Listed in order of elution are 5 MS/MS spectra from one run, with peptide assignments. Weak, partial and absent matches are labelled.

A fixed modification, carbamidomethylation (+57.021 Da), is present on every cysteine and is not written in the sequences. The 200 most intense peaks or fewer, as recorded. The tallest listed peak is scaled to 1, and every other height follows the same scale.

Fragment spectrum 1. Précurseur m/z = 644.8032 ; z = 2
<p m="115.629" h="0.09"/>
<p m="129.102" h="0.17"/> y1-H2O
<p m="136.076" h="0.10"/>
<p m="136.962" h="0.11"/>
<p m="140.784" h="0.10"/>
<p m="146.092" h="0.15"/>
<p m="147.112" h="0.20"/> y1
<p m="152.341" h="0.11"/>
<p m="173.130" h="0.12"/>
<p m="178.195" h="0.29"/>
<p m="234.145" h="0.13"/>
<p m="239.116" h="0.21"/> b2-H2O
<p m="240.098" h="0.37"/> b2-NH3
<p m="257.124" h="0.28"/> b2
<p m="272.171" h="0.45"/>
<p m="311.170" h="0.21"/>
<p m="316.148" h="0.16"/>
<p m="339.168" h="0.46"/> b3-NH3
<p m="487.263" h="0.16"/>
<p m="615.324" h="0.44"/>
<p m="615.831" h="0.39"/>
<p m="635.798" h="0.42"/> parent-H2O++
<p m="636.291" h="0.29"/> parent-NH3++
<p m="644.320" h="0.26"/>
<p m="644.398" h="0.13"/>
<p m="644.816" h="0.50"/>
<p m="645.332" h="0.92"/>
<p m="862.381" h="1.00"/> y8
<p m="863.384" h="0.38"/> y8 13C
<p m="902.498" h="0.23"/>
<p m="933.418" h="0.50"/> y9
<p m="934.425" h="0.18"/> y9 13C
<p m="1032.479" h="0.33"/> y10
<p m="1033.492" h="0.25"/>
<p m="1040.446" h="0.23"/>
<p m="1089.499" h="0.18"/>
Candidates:
- QQVAPTDDETGK: strong
Elemental formula: C52H85N15O23
Calculated mass: 1287.5943 Da
Backbone bonds with an ion: 4 of 11
Source protein: Spectrin alpha chain, non-erythrocytic 1 (SPTAN1, Q13813)
Taxon: Homo sapiens
Order not fixed by the main ion series: P5-G11

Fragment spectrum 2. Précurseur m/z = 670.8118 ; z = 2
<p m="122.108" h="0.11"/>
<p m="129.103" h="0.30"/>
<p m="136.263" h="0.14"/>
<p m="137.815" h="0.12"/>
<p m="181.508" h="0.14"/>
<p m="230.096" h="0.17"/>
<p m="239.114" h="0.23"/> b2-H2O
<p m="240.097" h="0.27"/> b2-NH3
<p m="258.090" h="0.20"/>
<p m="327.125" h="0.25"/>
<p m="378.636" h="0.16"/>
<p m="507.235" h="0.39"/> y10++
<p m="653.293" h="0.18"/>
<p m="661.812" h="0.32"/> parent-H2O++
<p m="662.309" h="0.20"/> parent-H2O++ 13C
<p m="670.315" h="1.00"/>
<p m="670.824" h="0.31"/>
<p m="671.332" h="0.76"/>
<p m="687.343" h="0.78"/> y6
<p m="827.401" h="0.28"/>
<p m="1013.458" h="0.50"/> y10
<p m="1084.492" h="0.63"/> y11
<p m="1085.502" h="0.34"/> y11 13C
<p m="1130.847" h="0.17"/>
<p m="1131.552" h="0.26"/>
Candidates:
- QQAPGGDPDNSVR: strong
Elemental formula: C53H85N19O22
Calculated mass: 1339.6117 Da
Backbone bonds with an ion: 3 of 12
Source protein: Membrane-associated transporter protein (SLC45A2, Q9UMX9)
Taxon: Homo sapiens
Order not fixed by the main ion series: P4-D7, P8-R13

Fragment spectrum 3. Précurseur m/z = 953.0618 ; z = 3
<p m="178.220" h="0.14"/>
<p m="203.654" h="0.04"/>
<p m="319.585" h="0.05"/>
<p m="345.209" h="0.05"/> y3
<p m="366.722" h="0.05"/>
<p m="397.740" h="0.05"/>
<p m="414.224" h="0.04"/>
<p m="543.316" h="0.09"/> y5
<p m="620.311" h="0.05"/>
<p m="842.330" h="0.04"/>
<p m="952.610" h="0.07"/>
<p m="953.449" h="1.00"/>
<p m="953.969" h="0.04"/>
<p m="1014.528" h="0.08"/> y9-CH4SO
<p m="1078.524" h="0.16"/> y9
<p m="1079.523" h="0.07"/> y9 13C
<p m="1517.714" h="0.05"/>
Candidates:
- GSGTEEANEDM(ox)EEQQQPM(ox)YQPTPTK: weak

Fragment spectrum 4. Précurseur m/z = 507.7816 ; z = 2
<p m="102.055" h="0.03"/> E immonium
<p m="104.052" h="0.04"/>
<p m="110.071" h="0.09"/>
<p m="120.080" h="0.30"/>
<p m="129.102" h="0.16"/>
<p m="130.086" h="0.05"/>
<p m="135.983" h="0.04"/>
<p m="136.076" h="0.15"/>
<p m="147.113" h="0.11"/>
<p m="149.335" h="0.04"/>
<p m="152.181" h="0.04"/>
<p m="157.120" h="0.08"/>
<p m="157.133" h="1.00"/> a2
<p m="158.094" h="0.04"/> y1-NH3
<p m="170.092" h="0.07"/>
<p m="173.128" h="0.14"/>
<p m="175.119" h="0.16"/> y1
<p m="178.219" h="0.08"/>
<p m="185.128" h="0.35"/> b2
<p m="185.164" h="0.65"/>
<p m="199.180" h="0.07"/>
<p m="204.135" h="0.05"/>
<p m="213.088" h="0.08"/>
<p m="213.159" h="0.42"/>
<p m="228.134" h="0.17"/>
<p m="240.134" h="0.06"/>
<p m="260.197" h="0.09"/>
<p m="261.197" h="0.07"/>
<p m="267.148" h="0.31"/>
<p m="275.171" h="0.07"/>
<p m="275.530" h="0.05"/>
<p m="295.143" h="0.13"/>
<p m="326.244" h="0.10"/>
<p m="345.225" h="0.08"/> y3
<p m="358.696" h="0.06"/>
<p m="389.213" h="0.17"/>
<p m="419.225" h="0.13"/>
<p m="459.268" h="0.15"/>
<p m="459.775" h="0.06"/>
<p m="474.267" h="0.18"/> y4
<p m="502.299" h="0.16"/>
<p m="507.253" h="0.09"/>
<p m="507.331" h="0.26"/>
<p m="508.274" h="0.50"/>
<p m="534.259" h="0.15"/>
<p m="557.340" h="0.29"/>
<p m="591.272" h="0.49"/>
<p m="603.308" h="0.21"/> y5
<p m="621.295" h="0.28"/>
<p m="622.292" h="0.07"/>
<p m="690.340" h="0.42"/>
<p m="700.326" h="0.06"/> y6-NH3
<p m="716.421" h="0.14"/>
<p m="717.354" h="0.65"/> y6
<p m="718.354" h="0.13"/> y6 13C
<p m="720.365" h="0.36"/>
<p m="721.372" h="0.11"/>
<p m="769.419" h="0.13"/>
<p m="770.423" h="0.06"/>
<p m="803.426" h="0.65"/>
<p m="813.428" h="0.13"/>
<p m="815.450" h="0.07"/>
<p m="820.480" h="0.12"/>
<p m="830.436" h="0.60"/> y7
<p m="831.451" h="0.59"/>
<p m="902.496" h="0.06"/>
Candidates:
- ALLNEEVAR: very strong
Elemental formula: C43H75N13O15
Calculated mass: 1013.5506 Da
Backbone bonds with an ion: 6 of 8
Source protein: Lecithin retinol acyltransferase (LRAT, O95237)
Taxon: Homo sapiens
Order not fixed by the main ion series: A1-L2, V7-A8

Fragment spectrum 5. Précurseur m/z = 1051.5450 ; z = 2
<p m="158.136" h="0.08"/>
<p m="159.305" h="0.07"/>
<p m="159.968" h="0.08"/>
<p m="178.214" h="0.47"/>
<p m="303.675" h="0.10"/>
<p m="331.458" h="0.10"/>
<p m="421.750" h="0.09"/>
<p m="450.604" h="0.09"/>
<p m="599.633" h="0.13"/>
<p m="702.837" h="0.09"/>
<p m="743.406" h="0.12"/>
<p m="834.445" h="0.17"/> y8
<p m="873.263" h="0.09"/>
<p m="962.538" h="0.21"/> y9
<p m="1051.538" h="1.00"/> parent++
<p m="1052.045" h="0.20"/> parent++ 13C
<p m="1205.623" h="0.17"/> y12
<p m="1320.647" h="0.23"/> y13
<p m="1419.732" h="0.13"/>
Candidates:
- EIQQALVDAGDKPATFVGSR: strong
Elemental formula: C91H148N26O31
Calculated mass: 2101.0804 Da
Backbone bonds with an ion: 4 of 19
Source protein: Ufm1-specific protease 2 (UFSP2, Q9NUQ7)
Taxon: Homo sapiens
Order not fixed by the main ion series: E1-V7, A9-D11, P13-R20

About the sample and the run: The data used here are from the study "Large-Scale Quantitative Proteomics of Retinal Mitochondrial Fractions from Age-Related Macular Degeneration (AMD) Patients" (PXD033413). Sample source (organism): Homo sapiens. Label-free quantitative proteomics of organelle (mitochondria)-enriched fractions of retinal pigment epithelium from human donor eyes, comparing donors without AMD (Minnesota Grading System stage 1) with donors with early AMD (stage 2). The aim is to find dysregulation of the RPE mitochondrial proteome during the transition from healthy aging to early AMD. Enzymatic digestion was performed using trypsin. The experiment used Orbitrap Fusion Lumos as its mass spectrometer.